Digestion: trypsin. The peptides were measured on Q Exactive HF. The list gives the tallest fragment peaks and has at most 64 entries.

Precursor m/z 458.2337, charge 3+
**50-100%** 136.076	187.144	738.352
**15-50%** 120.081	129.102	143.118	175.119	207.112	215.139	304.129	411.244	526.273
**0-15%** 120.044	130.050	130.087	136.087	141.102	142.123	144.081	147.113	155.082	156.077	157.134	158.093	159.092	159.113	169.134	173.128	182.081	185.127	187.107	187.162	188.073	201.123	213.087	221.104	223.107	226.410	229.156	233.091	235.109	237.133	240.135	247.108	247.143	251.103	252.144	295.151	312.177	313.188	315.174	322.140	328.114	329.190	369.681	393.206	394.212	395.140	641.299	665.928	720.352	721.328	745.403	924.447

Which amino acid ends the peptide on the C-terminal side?
Arginine, written R.

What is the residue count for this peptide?
12 residues in total.

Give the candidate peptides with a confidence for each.
TLAYSVPDDVHR 0.99

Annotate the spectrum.
m/z 136.076: imm Y
m/z 157.134: internal LA-CO
m/z 158.093: y1-NH3+
m/z 159.113: internal SV-CO
m/z 175.119: y1+
m/z 185.127: internal LA
m/z 187.107: internal SV
m/z 187.144: a2+
m/z 207.112: internal AY-CO
m/z 213.087: internal PD
m/z 215.139: b2+
m/z 223.107: internal YS-CO
m/z 233.091: internal YS-H2O
m/z 235.109: internal AY
m/z 237.133: internal VH
m/z 251.103: internal YS
m/z 295.151: y2-NH3+
m/z 304.129: internal AYS-H2O
m/z 312.177: y2+
m/z 322.140: internal AYS
m/z 328.114: internal PDD
m/z 369.681: y6++
m/z 394.212: y3-NH3+
m/z 411.244: y3+
m/z 526.273: y4+
m/z 641.299: y5+
m/z 720.352: y6-H2O+
m/z 721.328: y6-NH3+
m/z 738.352: y6+
m/z 924.447: y8+

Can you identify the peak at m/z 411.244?
Assignment for m/z 411.244: y3+, i.e. the last 3 residues (VHR), charge 1+.

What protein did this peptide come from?
tripeptidyl-peptidase II (ALT_1866, A0AAN4PDB9, Aspergillus lentulus), residues 158 to 169 (not unique: other genes encoding it, 2).

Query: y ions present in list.
y1, y2, y3, y4, y5, y6 and y8.

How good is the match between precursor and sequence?
+0.7 ppm, based on a calculated m/z of 458.2334.